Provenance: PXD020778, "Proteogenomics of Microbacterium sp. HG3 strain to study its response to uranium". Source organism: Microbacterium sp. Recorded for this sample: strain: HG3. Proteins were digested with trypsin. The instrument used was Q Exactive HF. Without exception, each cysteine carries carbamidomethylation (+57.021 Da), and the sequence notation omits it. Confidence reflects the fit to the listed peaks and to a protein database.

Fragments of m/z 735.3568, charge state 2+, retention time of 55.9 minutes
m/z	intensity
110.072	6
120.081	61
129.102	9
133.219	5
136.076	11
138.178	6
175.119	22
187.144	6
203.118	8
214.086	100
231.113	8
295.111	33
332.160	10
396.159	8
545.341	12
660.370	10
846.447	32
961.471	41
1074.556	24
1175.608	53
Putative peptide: FM(ox)TLDWDEKIR
Confidence in the match: almost certain
Formula: C66H100N16O20S; Calculated mass: 1468.7021 Da; Matched intensity: 67%; Backbone bonds with an ion: 7 of 10; Measured neutral mass: 1468.699 Da
Assigned peaks: 120.08 immonium F, 175.12 y1, 231.11 b2-CH4SO, 295.11 b2, 332.16 b3-CH4SO, 396.16 b3, 545.34 y4, 660.37 y5, 846.45 y6, 961.47 y7, 1074.56 y8, 1175.61 y9